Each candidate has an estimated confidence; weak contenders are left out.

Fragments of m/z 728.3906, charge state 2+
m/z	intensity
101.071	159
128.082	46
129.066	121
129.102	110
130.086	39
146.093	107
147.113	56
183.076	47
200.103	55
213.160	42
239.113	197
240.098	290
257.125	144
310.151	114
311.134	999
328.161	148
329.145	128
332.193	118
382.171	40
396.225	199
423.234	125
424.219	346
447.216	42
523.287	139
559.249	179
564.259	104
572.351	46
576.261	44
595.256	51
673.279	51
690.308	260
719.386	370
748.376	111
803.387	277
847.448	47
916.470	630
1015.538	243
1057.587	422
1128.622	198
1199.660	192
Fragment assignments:
ion	m/z
y1 +K	147.113
y3 +NA	332.193
y4 +D	447.216
y5 +E	576.261
y6 +N	690.308
y7 +I	803.387
y8 +L	916.470
y9 +V	1015.538
y10 +L	1128.622
y11 +A	1199.660
b2 +QQ	257.125
b3 +A	328.161
y1-H2O	129.102
y1-NH3	130.086
y6-NH3	673.279
b2-H2O	239.113
b2-NH3	240.098
b3-H2O	310.151
b3-NH3	311.134
b4-H2O	423.234
b4-NH3	424.219
b5-NH3	523.287
a1	101.071
prec-H2O++	719.386
int(QA)	200.103
int(LV)	213.160
Shortlist: {"QQALVLINEDNAK": 0.99}
PTMs: none | Chemical formula: C62H106N18O22 | Calculated monoisotopic mass: 1454.7729 Da | Intensity explained: 77% | Cleavages seen: 10 of 12 | Protein match: UDP-N-acetylenolpyruvoylglucosamine reductase (murB, Q8X711) | Taxon: Escherichia coli

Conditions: Species in the dataset: Escherichia coli and Bacillus subtilis subsp. subtilis 6051-HGW. Recorded for this sample: strain: K12; material: cells; medium: M9 minimal medium with glucose; treatment: glucose-2-13C labeling; dose: 0% 13C2 glucose (natural abundance). Cleaved with trypsin. The fragmentation method was HCD, and the measurements were made on Q Exactive Plus.